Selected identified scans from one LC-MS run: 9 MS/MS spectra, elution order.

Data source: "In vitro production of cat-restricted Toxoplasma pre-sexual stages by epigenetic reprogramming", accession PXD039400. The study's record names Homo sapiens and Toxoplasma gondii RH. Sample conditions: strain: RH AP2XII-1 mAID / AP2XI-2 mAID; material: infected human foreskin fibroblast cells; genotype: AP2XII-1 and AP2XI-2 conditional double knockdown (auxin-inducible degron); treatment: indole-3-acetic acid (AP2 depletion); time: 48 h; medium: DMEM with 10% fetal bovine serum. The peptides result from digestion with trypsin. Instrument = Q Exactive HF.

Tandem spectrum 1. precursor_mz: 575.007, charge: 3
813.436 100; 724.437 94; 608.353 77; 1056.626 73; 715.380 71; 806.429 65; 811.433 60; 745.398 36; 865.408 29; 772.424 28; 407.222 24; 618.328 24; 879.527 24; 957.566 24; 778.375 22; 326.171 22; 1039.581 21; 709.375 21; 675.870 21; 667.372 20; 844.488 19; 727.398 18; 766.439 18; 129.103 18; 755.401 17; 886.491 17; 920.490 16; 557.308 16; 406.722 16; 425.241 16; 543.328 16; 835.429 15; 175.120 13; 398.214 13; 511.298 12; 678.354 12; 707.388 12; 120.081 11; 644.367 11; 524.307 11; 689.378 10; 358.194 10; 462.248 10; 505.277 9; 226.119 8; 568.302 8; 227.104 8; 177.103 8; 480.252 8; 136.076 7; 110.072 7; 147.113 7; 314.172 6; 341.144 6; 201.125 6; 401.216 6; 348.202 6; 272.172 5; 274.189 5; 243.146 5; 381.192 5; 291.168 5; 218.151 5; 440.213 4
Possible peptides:
  KNPDLVVLVHPLHNK (confidence 0.99)
Modified residues: none
Elemental formula: C79H131N23O20
Matched intensity: 34%
Bonds covered: 10 of 14
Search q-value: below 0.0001
Neutral mass: 1721.999 Da
Fragment assignments:
m/z 608.353: y5+
m/z 1056.626: y9+
m/z 745.398: y6+
m/z 879.527: b8+
m/z 957.566: y8+
m/z 326.171: int. PDL
m/z 667.372: b6+
m/z 844.488: y7+
m/z 766.439: b7+
m/z 129.103: y1-H2O+
m/z 425.241: int. PDLV
m/z 398.214: y3+
m/z 511.298: y4+
m/z 524.307: int. PDLVV
m/z 462.248: int. PLHN
m/z 226.119: b2-NH3+
m/z 568.302: b5+
m/z 110.072: imm. H
m/z 147.113: y1+
m/z 348.202: int. HPL
m/z 243.146: b2+
m/z 381.192: y3-NH3+
m/z 440.213: int. NPDL

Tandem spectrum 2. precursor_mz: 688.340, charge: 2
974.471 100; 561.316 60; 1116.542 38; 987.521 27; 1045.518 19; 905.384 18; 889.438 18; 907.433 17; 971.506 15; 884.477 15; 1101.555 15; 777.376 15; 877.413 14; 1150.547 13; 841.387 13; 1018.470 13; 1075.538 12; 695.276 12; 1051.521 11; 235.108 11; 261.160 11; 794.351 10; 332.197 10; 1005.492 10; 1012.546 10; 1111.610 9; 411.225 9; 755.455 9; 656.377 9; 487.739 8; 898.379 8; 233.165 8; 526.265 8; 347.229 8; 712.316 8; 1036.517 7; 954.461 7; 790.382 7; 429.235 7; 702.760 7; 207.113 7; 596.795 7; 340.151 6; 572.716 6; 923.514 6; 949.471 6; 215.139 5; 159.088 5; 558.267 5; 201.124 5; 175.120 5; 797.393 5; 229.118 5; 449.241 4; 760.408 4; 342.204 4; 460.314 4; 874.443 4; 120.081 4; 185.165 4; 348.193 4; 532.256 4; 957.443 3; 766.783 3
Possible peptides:
  LFPLQDEEADAK (confidence 0.90)
Modified residues: none
Elemental formula: C61H94N14O22
Matched intensity: 10%
Bonds covered: 3 of 11
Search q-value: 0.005
Neutral mass: 1374.665 Da
Fragment assignments:
m/z 905.384: y8+
m/z 1018.470: y9+
m/z 261.160: b2+
m/z 233.165: a2+
m/z 954.461: b8-H2O+
m/z 558.267: y10++
m/z 201.124: y2-NH3+
m/z 120.081: imm. F

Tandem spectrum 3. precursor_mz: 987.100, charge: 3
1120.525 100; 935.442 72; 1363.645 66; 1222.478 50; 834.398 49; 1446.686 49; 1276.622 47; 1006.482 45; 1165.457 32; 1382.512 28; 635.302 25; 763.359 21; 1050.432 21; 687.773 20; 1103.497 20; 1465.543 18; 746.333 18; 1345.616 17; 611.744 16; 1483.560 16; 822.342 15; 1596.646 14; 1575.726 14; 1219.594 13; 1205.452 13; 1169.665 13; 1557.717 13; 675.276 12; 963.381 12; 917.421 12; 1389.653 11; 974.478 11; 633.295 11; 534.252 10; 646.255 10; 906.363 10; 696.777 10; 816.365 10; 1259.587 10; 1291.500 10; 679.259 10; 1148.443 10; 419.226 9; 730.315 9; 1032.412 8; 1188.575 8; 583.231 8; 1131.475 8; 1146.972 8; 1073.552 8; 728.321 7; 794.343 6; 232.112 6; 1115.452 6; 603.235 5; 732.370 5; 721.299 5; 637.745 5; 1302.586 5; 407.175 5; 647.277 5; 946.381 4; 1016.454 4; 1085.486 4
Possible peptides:
  C[Carbamidomethyl]VFMHFNNDGC[Carbamidomethyl]TLSGVNATAQTDANSK (confidence 0.99)
Modified residues: carbamidomethylation on C1 and carbamidomethylation on C11
Elemental formula: C121H187N37O44S3
Matched intensity: 70%
Bonds covered: 19 of 26
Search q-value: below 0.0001
Neutral mass: 2958.278 Da
Fragment assignments:
m/z 1120.525: y11+
m/z 935.442: y9+
m/z 1363.645: y14+
m/z 1222.478: b10+
m/z 834.398: y8+
m/z 1276.622: y13+
m/z 1006.482: y10+
m/z 1165.457: b9+
m/z 1382.512: b11+
m/z 635.302: y6+
m/z 763.359: y7+
m/z 1050.432: b8+
m/z 1103.497: y11-NH3+
m/z 1465.543: b12-H2O+
m/z 746.333: y7-NH3+
m/z 611.744: b10++
m/z 1483.560: b12+
m/z 822.342: b6+
m/z 1596.646: b13+
m/z 1219.594: y12+
m/z 1205.452: b10-NH3+
m/z 675.276: b5+
m/z 534.252: y5+
m/z 1259.587: y13-NH3+
m/z 419.226: y4+
m/z 1032.412: b8-H2O+
m/z 583.231: b9++
m/z 232.112: a2+
m/z 603.235: b10-NH3++
m/z 407.175: b3+
m/z 647.277: a5+

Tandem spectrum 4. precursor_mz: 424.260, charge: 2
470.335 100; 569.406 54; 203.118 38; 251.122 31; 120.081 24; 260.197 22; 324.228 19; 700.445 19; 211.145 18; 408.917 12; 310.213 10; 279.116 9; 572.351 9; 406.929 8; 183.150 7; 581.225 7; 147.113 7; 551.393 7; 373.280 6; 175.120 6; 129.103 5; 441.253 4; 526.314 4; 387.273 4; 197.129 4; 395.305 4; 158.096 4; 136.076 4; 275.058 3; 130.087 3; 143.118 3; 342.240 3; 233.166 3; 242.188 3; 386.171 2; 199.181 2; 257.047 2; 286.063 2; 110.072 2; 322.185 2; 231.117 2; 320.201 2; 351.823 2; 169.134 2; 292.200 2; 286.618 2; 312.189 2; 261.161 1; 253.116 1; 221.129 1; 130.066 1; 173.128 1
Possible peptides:
  FMVPLLK (confidence 0.99)
Modified residues: none
Elemental formula: C42H70N8O8S
Matched intensity: 70%
Bonds covered: 6 of 6
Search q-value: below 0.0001
Neutral mass: 846.505 Da
Fragment assignments:
m/z 470.335: y4+
m/z 569.406: y5+
m/z 251.122: a2+
m/z 120.081: imm. F
m/z 260.197: y2+
m/z 324.228: int. PLL
m/z 700.445: y6+
m/z 211.145: int. PL
m/z 310.213: int. VPL
m/z 279.116: b2+
m/z 183.150: int. PL-CO
m/z 147.113: y1+
m/z 373.280: y3+
m/z 129.103: y1-H2O+
m/z 441.253: int. MVPL
m/z 197.129: int. VP
m/z 130.087: y1-NH3+
m/z 242.188: y2-H2O+
m/z 231.117: int. MV
m/z 169.134: int. VP-CO

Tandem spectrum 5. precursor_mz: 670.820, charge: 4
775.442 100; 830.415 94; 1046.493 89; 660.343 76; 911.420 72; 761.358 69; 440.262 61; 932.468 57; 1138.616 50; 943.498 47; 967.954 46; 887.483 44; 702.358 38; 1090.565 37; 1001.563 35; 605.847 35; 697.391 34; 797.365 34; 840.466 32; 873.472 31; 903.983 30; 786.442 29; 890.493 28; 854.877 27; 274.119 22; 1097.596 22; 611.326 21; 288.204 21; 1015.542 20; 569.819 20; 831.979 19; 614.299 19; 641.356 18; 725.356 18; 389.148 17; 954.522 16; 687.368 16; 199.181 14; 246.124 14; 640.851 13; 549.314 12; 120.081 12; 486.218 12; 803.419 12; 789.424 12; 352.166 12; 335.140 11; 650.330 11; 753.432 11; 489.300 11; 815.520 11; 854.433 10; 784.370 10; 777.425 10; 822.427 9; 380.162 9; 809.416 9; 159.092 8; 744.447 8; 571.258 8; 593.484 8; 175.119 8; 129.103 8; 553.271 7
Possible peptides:
  LIMEQMIIDTSKDDDTGYAHDIR (confidence 0.90)
Modified residues: none
Elemental formula: C113H182N30O41S2
Matched intensity: 19%
Bonds covered: 8 of 22
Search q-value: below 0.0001
Neutral mass: 2679.251 Da
Fragment assignments:
m/z 911.420: y16++
m/z 932.468: y8+
m/z 967.954: y17++
m/z 797.365: y14++
m/z 854.877: y15++
m/z 611.326: y5+
m/z 288.204: y2+
m/z 389.148: int. MEQ
m/z 954.522: b8-H2O+
m/z 199.181: a2+
m/z 175.119: y1+

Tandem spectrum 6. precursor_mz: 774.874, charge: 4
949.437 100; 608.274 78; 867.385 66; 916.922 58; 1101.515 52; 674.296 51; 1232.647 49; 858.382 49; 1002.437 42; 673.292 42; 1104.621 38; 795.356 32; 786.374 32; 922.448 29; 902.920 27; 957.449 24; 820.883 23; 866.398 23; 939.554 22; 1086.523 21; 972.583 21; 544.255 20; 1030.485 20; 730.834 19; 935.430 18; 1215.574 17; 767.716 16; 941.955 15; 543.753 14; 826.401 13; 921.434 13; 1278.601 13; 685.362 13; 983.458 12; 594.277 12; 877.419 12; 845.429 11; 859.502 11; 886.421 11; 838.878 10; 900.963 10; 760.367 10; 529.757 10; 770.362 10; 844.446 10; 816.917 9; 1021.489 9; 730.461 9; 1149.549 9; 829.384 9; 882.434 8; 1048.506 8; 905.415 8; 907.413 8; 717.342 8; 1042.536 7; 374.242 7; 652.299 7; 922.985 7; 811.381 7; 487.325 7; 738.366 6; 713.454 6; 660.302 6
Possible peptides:
  AGSPEKETSDVIELTDGNFNQLVM[Oxidation]KDDK (confidence 0.90)
Modified residues: oxidation on M24
Elemental formula: C130H210N34O51S
Matched intensity: 15%
Bonds covered: 8 of 27
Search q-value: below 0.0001
Neutral mass: 3095.467 Da
Fragment assignments:
m/z 1101.515: b11+
m/z 1002.437: b10+
m/z 922.448: b18++
m/z 820.883: y14++
m/z 941.955: y16++
m/z 877.419: y15++
m/z 845.429: y15-CH4SO++
m/z 770.362: y13++
m/z 652.299: y5+
m/z 738.366: y13-CH4SO++
Probable second peptide in the scan: TREGNDLYHEMIESGVINLK/3 at m/z 773.39, with y3+ 374.242, y4+ 487.325, b6+ 673.292, b7+ 786.374, b8+ 949.437

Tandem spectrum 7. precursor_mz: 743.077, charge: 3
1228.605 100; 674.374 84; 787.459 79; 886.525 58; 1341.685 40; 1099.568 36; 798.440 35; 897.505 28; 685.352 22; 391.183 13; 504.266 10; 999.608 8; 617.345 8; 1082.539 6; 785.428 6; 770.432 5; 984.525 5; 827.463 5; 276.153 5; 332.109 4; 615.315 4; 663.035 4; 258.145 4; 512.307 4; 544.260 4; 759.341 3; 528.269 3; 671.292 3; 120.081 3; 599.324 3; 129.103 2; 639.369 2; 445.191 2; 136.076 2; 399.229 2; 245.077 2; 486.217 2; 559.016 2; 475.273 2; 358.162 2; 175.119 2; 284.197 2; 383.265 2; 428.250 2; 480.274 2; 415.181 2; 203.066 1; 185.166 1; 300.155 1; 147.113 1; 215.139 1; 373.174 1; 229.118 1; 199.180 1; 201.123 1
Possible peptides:
  AKLDAGELVSDEIVLGLIDEK (confidence 0.99)
Modified residues: none
Elemental formula: C98H167N23O35
Matched intensity: 90%
Bonds covered: 15 of 20
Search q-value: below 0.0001
Neutral mass: 2226.209 Da
Fragment assignments:
m/z 1228.605: b12+
m/z 674.374: y6+
m/z 787.459: y7+
m/z 886.525: y8+
m/z 1341.685: b13+
m/z 1099.568: b11+
m/z 798.440: b8+
m/z 897.505: b9+
m/z 685.352: b7+
m/z 391.183: y3+
m/z 504.266: y4+
m/z 999.608: y9+
m/z 617.345: y5+
m/z 1082.539: b11-NH3+
m/z 770.432: y7-NH3+
m/z 984.525: b10+
m/z 276.153: y2+
m/z 332.109: int. SDE
m/z 258.145: y2-H2O+
m/z 129.103: y1-H2O+
m/z 445.191: int. SDEI
m/z 245.077: int. DE
m/z 358.162: int. DEI
m/z 284.197: int. LGL
m/z 383.265: int. IVLG
m/z 428.250: b4+
m/z 203.066: int. SD
m/z 300.155: int. LDA
m/z 147.113: y1+
m/z 373.174: y3-H2O+
m/z 229.118: int. LD
m/z 201.123: int. LD-CO

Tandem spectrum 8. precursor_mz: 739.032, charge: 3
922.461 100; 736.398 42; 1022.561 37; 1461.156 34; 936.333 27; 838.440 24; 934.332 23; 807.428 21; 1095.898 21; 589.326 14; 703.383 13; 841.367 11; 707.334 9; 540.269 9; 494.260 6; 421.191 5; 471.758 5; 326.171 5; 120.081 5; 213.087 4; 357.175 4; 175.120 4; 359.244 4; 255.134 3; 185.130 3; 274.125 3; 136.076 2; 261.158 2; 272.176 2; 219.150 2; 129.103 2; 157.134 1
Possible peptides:
  VFSDC[Carbamidomethyl]LFPDLVDAFTEAIR (confidence 0.90)
Modified residues: carbamidomethylation on C5
Elemental formula: C101H151N23O31S
Matched intensity: 50%
Bonds covered: 6 of 18
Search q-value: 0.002
Neutral mass: 2214.074 Da
Fragment assignments:
m/z 922.461: y8+
m/z 736.398: y6+
m/z 807.428: y7+
m/z 589.326: y5+
m/z 540.269: int. PDLVD
m/z 421.191: int. C[Carbamidomethyl]LF
m/z 326.171: int. PDL
m/z 120.081: imm. F
m/z 213.087: int. PD
m/z 175.120: y1+
m/z 359.244: y3+
m/z 185.130: int. AI
m/z 261.158: int. LF
m/z 219.150: a2+
m/z 157.134: int. AI-CO

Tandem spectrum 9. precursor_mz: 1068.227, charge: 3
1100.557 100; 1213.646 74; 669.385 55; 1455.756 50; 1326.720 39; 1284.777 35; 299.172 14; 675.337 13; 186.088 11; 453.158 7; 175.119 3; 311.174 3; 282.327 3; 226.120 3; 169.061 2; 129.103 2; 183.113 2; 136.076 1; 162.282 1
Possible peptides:
  GQLIGSQFLSQLQSLM[Oxidation]ELINSTEPHFIR (confidence 0.90)
Modified residues: oxidation on M16
Elemental formula: C142H228N38O44S
Matched intensity: 84%
Bonds covered: 8 of 27
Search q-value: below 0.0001
Neutral mass: 3201.659 Da
Fragment assignments:
m/z 1100.557: y9+
m/z 1213.646: y10+
m/z 669.385: y5+
m/z 1455.756: y12+
m/z 1326.720: y11+
m/z 299.172: b3+
m/z 186.088: b2+
m/z 175.119: y1+
m/z 169.061: b2-NH3+